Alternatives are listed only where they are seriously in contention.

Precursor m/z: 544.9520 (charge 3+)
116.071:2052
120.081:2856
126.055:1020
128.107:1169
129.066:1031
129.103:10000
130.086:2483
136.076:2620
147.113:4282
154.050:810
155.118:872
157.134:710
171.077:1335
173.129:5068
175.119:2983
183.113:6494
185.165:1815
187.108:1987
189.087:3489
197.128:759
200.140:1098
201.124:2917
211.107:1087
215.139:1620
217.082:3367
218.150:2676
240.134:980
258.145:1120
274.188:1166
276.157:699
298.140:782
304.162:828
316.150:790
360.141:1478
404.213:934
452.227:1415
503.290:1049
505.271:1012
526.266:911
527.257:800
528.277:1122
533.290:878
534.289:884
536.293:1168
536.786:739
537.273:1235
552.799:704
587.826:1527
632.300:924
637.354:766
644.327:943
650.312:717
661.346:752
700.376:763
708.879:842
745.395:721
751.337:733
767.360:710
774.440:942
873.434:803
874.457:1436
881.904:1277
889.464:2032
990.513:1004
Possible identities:
  SEE[Methyl]VATKEELVADAK (probable)
Elemental formula: C69H117N17O28
Calculated mass: 1631.8254 Da
Share of listed intensity explained: 39%
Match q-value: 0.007
Protein: Neurofilament medium polypeptide (NEFM, P07197)
Position in protein: 592-606
Precursor neutral mass: 1631.834 Da
Stretches of unproven order: S1-E2, A5-K7, E9-L10, A12-D13
Assigned peaks: 129.103 -> y1-H2O, 130.086 -> y1-NH3, 147.113 -> y1, 189.087 -> a2, 200.140 -> y2-H2O, 201.124 -> y2-NH3, 217.082 -> b2, 218.150 -> y2, 316.150 -> y3-NH3, 360.141 -> b3, 404.213 -> y4, 503.290 -> y5, 587.826 -> y11^2+, 637.354 -> y12^2+, 700.376 -> y13-NH3^2+, 708.879 -> y13^2+, 745.395 -> y7, 874.457 -> y8

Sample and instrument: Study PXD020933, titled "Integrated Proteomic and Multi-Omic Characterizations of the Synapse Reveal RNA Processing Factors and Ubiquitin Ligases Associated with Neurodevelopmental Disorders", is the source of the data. The study covers Homo sapiens and Mus musculus. The sample: strain: hiPSC-derived induced neurons; material: induced neurons; time: 3 weeks; extract: postsynaptic density fraction. Protease for the digest: trypsin. The measurements used Q Exactive as the mass spectrometer and HCD for fragmentation.